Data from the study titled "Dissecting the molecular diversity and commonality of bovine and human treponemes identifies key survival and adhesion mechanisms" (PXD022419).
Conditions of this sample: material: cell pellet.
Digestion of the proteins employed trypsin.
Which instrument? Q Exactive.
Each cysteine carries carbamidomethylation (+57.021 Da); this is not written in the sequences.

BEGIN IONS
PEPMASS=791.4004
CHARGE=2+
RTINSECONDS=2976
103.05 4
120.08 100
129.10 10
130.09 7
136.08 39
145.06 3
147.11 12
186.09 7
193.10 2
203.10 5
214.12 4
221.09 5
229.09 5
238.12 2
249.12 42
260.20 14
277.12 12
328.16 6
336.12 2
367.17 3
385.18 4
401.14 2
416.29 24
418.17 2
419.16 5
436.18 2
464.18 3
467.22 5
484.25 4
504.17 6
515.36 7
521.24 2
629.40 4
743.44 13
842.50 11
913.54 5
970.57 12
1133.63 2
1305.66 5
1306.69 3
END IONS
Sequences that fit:
1. FEDGYGAVNNVGVIK: 0.99
Elemental formula: C71H108N18O23
Calculated monoisotopic mass: 1580.7835 Da
Protein match: Flagellar filament outer layer protein (flaA, A0A0B7GZY3)
Position in protein: 169-183
Order taken from the database: F1-E2, D3-G4, G12-V13
Interpreted peaks: imm. F = 120.08; y1-H2O = 129.10; y1-NH3 = 130.09; imm. Y = 136.08; y1 = 147.11; internal GY-CO = 193.10; internal VN = 214.12; internal GY = 221.09; internal NN = 229.09; a2 = 249.12; y2 = 260.20; b2 = 277.12; internal VNN = 328.16; internal DGY = 336.12; internal NNVG = 385.18; y4 = 416.29; y5 = 515.36; y6 = 629.40; y7 = 743.44; y8 = 842.50; y9 = 913.54; y10 = 970.57; y11 = 1133.63; y13 = 1305.66